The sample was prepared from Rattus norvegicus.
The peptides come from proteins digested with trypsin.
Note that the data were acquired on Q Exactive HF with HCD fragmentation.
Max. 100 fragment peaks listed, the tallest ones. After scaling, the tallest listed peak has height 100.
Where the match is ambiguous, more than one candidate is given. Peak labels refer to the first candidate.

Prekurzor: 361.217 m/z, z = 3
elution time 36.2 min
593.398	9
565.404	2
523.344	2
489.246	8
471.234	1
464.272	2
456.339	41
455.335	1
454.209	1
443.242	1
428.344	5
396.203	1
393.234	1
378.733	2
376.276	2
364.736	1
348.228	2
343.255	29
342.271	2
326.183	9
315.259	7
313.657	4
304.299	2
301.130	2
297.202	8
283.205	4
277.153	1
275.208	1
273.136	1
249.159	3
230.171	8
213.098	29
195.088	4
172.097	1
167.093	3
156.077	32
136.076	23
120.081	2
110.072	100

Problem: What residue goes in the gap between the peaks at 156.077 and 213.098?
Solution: The difference is 57.021, which corresponds to glycine (G), residue mass 57.021.

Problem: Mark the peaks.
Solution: 156.077 [y1], 213.098 [y2], 326.183 [y3], 489.246 [y4], 313.657 [y5++], 343.255 [b1], 456.339 [b2], 593.398 [b3], 297.202 [b3++], 378.733 [b4++], 195.088 [y2-H2O], 471.234 [y4-H2O], 315.259 [a1], 428.344 [a2], 565.404 [a3], 249.159 [internal YL-CO], 273.136 [internal HY-CO], 277.153 [internal YL], 301.130 [internal HY], 110.072 [Imm-H], 136.076 [Imm-Y], 230.171 [tag ion]

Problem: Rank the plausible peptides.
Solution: (+229.16)-LLHYLGH (99%)